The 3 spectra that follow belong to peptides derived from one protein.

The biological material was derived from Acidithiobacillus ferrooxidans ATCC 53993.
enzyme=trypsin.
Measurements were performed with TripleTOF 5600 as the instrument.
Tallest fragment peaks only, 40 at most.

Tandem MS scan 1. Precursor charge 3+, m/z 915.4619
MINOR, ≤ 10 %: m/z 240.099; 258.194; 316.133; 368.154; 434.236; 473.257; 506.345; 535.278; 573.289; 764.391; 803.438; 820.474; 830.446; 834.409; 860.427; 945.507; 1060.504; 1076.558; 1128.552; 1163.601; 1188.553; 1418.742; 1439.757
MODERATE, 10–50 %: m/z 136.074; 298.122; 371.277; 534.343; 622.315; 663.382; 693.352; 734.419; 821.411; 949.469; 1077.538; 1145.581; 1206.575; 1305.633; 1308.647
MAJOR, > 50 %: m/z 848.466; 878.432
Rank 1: [iTRAQ4plex]-LLYEANPMSYLVEQAGGAASTGTTR, 99%
Fragment matches: Imm-Y (136.074); b1 (258.194); int. PMS-H2O (298.122); int. PMS (316.133); b2 (371.277); y4 (434.236); a3 (506.345); b3 (534.343); y5 (535.278); y6 (622.315); b4 (663.382); y7 (693.352); b5 (734.419); y8 (764.391); a6 (820.474); y9 (821.411); b6-H2O (830.446); b6 (848.466); y10-H2O (860.427); y10 (878.432); b7 (945.507); y11 (949.469); y12-NH3 (1060.504); b8 (1076.558); y12 (1077.538); b9-H2O (1145.581); b9 (1163.601); y13-H2O (1188.553); y13 (1206.575); y14 (1305.633); b10-H2O (1308.647); y15 (1418.742); b11 (1439.757)

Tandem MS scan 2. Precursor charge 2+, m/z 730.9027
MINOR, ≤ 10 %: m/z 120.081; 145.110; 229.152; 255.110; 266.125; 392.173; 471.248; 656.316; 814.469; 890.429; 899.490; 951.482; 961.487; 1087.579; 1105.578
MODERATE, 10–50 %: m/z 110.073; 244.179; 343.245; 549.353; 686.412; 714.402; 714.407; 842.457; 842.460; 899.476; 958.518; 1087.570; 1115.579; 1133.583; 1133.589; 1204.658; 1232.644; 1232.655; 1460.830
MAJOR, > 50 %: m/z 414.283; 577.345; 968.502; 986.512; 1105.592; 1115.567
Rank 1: [iTRAQ4plex]-VVAYHQGSFVIP, 99%
Fragment matches: Imm-H (110.073); Imm-F (120.081); intact tag (145.110); y2 (229.152); b1 (244.179); int. HQ (266.125); b2 (343.245); b3 (414.283); a4 (549.353); b4 (577.345); a5 (686.412); b5 (714.407); a6 (814.469); b6 (842.460); b7 (899.490); a8 (958.518); b8-H2O (968.502); b8 (986.512); a9 (1105.592); b9-H2O (1115.579); b9 (1133.583); a10 (1204.658); b10 (1232.655)

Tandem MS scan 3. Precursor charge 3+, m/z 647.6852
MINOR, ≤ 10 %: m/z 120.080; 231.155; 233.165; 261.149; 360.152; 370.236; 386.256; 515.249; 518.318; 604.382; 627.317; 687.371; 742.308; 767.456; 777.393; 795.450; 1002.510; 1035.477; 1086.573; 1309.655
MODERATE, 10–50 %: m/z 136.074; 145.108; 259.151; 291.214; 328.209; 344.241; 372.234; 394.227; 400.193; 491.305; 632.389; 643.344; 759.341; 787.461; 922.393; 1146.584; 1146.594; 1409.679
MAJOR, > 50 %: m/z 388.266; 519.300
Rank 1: [iTRAQ4plex]-GGIFLYPFDQRDPK[iTRAQ4plex], 99%
Fragment matches: Imm-F (120.080); Imm-Y (136.074); intact tag (145.108); a2 (231.155); b2 (259.151); y1 (291.214); a3 (344.241); int. PFD (360.152); b3 (372.234); y2 (388.266); y5²⁺ (394.227); int. DQR (400.193); a4 (491.305); b4 (519.300); b5 (632.389); int. PFDQRD (759.341); a6 (767.456); b12²⁺ (777.393); y5 (787.461); b6 (795.450); y8 (1146.594); y9 (1309.655)

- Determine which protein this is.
  Fructose-1,6-bisphosphatase class 1 (fbp, B5ELA6).

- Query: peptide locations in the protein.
  GGIFLYPFDQRDPK (258-271), LLYEANPMSYLVEQAGGAASTGTTR (278-302), VVAYHQGSFVIP (328-339).

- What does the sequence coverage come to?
  51 of 339 residues, which is 15%.